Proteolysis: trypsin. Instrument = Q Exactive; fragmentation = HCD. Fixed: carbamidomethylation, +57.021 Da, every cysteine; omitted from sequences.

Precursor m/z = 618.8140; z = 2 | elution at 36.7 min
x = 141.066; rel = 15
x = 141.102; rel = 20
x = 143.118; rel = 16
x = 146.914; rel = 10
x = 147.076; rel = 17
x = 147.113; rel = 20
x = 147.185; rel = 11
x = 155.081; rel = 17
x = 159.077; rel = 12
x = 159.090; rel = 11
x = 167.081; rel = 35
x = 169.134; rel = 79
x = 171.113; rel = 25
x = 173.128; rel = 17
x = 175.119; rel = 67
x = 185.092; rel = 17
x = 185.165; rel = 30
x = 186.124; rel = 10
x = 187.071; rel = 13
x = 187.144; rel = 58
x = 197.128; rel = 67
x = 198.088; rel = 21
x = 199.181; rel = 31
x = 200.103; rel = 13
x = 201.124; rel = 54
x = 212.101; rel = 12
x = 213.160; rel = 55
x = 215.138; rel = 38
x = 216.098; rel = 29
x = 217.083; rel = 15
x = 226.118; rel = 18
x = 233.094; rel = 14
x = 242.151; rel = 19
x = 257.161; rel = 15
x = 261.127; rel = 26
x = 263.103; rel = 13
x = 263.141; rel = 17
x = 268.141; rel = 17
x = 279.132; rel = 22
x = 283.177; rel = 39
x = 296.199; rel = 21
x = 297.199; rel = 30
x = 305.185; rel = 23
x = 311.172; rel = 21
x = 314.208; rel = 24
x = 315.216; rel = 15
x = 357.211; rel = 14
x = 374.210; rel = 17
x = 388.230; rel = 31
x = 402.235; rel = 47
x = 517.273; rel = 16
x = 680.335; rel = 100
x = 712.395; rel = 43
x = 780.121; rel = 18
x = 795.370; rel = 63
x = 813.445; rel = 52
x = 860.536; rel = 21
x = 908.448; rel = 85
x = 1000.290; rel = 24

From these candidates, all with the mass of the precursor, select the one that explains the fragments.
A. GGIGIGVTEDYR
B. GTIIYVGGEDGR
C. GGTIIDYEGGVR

C, GGTIIDYEGGVR. Matched b and y ions stand at 1 for A, 2 for B and 7 for C.

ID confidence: firm
Labelled peaks: y1 = 175.12, y4 = 388.23, y5 = 517.27, y6 = 680.34, y7 = 795.37, y8 = 908.45, b3 = 216.10, y2-NH3 = 257.16, b3-H2O = 198.09, b4-H2O = 311.17
Likely interfering peptide: DLPVTPVNPGTK (2+, m/z 619.34): y1 = 147.11, y3 = 305.19, y4 = 402.24, y7 = 712.40, y8 = 813.45